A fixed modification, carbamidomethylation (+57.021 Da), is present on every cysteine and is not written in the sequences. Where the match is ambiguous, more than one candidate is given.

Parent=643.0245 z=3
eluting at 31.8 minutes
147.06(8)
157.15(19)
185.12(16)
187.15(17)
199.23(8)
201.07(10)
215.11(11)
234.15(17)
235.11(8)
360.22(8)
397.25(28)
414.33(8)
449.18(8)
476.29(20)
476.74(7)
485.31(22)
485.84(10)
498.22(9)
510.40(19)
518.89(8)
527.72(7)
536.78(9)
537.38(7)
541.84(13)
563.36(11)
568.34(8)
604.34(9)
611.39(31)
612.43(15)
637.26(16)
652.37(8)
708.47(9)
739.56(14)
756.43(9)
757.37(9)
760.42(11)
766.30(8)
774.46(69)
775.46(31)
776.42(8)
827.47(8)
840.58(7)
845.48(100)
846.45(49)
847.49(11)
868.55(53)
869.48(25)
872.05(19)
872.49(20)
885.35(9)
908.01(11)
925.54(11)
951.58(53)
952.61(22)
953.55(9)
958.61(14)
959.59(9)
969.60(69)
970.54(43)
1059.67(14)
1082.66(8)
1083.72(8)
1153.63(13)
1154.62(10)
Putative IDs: {"LALRPTSETLAYTLYSK": "99%"}
Modified residues: none; Formula: C88H143N21O27; Organism: Nitrosopumilus maritimus
Ions assigned: y1 +K 147.06, y2 +S 234.15, y3 +Y 397.25, y3++ 199.23, y4 +L 510.40, y5 +T 611.39, y6 +Y 774.46, y7 +A 845.48, y8 +L 958.61, y9 +T 1059.67, y15++ 872.05, b2 +LA 185.12, b6 652.37, b7 +S 739.56, b8 +E 868.55, b9 +T 969.60, b9++ 485.31, b10 +L 1082.66, b10++ 541.84, b11 +A 1153.63, b14++ +YTL 766.30, y6-H2O 756.43, y7-H2O 827.47, b9-H2O 951.58, b9-H2O++ 476.29, b11-H2O++ 568.34, a2 157.15, a8 840.58, p-H2O+++ 637.26, y5 13C 612.43, y6 13C 775.46, y7 13C 846.45, b8 13C 869.48, b9-H2O 13C 952.61, y8 13C 959.59, b9 13C 970.54, b11 13C 1154.62

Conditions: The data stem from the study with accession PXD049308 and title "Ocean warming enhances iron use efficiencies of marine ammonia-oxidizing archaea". Source species: Nitrosopumilus maritimus SCM1. Mid-exponential cells; proteins extracted by modified bead-beating method, trypsin digested; LC-MS/MS on Dionex nanoLC coupled to Thermo Orbitrap Fusion. Recorded for this sample: strain: SCM1; material: whole cells; medium: trace metal clean medium with 1 mM ammonia. The proteins had been digested by trypsin. Recorded on Orbitrap Fusion. Fragments were measured at unit resolution, so match them within 0.5 m/z.